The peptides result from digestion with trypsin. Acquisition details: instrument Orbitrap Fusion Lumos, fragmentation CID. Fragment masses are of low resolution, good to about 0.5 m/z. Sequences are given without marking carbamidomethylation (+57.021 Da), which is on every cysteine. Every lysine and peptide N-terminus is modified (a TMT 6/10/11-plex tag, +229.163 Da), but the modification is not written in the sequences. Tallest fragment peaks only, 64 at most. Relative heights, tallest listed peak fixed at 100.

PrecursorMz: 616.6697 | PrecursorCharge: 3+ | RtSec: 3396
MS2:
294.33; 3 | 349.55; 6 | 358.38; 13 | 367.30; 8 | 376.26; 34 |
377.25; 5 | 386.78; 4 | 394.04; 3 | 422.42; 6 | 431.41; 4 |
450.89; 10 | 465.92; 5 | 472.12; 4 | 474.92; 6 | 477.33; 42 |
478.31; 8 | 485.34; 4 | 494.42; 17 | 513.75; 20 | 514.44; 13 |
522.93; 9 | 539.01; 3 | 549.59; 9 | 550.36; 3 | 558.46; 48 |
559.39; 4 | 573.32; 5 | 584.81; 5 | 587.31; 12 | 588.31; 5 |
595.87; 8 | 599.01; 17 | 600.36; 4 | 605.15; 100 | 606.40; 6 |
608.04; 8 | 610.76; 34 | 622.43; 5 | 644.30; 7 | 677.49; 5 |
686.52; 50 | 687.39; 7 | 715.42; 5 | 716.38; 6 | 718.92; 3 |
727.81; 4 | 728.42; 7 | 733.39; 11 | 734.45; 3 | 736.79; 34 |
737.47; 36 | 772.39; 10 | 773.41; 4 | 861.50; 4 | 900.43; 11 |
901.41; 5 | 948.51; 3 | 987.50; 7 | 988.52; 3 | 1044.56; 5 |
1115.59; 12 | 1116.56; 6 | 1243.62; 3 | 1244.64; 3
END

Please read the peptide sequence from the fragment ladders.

The precursor at m/z 616.6697 with charge 3+ has a neutral mass of 1846.987 Da.

Take water plus a proton (19.018) as the start and read the y series from the C-terminus:
y1 376.26: +357.24 = K(+229.16)
y2 477.33: +101.07 = T
y4 733.39: +256.06 = possibly Q + Q
y? 861.50: +128.11 = tentatively Q, or A + G, order unknown
y? 948.51: +87.01 = S
From the final y ion to the full peptide (MH+): 899.48 = unidentified residues

b series read N-terminus first; origin at a proton (1.007):
b? 573.32: +572.31 = unidentified residues
b? 644.30: +70.98 = A
b? 772.39: +128.09 = Q
b? 900.43: +128.04 = Q
b? 987.50: +87.07 = S
b? 1044.56: +57.06 = G
b? 1115.59: +71.03 = A
b? 1243.62: +128.03 = Q
Last b -> MH+ - H2O (whole peptide): 586.36 = unidentified residues

The complement of y 477.33 lies 128.05 from b 1243.62: Q

Combined: <572.31>AQQSGAQQTK. These steps give only the mass of each gap.

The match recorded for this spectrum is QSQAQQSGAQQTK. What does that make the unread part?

Gap 572.31 -> [TMT6plex]-QSQ (572.312)
Calculated mass 1846.990 Da; observed 1846.987 Da.

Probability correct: 0.99
Peaks accounted for: 367.30 [y4(2+)], 376.26 [y1], 377.25 [y1 13C], 431.41 [y6(2+)], 450.89 [b6(2+)], 474.92 [y7(2+)], 477.33 [y2], 478.31 [y2 13C], 494.42 [b7(2+)], 513.75 [b8-H2O(2+)], 522.93 [b8(2+)], 539.01 [y8(2+)], 558.46 [b9(2+)], 573.32 [b3], 587.31 [y3-H2O], 610.76 [p-H2O(3+)], 622.43 [b10(2+)], 644.30 [b4], 686.52 [b11(2+)], 715.42 [y4-H2O], 716.38 [y4-NH3], 727.81 [b12-H2O(2+)], 733.39 [y4], 734.45 [y4 13C], 736.79 [b12(2+)], 772.39 [b5], 773.41 [b5 13C], 861.50 [y6], 900.43 [b6], 901.41 [b6 13C], 948.51 [y7], 987.50 [b7], 988.52 [b7 13C], 1044.56 [b8], 1115.59 [b9], 1116.56 [b9 13C], 1243.62 [b10]